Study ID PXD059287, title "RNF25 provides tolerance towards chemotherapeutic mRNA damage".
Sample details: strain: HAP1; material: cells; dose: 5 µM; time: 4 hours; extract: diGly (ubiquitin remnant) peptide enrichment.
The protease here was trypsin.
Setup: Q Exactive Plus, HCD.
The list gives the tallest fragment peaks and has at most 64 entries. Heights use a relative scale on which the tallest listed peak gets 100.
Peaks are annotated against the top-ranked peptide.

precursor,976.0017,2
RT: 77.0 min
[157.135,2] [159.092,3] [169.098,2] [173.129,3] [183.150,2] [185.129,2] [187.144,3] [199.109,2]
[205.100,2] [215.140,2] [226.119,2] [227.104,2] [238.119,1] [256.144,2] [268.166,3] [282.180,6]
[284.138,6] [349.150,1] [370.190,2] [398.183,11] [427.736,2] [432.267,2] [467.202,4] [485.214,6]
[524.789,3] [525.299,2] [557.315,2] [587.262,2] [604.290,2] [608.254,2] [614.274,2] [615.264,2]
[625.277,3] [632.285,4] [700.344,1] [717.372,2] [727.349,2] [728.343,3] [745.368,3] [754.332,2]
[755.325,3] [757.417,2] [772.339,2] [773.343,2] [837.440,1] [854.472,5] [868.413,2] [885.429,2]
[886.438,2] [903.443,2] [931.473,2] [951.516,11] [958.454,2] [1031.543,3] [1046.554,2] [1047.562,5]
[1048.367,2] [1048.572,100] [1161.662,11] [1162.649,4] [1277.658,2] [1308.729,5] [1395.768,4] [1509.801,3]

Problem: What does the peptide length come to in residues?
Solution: It contains 18 residues.

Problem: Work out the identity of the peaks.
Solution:
  1048.572 y10
  398.183 PWN internal
  951.516 y9
  1161.662 y11
  284.138 PW internal
  485.214 PWNS internal
  854.472 y8
  1308.729 y12
  1395.768 y13
  632.285 PWNSF internal
  745.368 PWNSFL internal
  1509.801 y14
  159.092 W immonium
  625.277 b6-H2O
  1031.543 y10-NH3
  524.789 y10²⁺
  885.429 b8-H2O
  432.267 y4
  757.417 y7
  256.144 PW-CO internal
  169.098 AP internal
  903.443 b8
  773.343 b7-H2O isotope
  772.339 b7-H2O
  349.150 NSF internal
  837.440 y8-NH3
  238.119 b3-H2O

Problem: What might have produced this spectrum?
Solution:
  SAPWNSFLPPPPPMPGPR[Label:13C(6)] | 99%

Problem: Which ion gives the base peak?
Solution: The signal at m/z 1048.572 is annotated y10: the last 10 residues (PPPPPMPGPR), charge 1+.

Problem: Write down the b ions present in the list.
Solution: b8.

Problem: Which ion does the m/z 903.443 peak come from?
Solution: The peak at m/z 903.443 is the ion b8, which here means the first 8 residues (SAPWNSFL), charge 1+.

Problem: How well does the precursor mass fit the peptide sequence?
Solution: Calculated m/z: 976.0032; error: -1.5 ppm.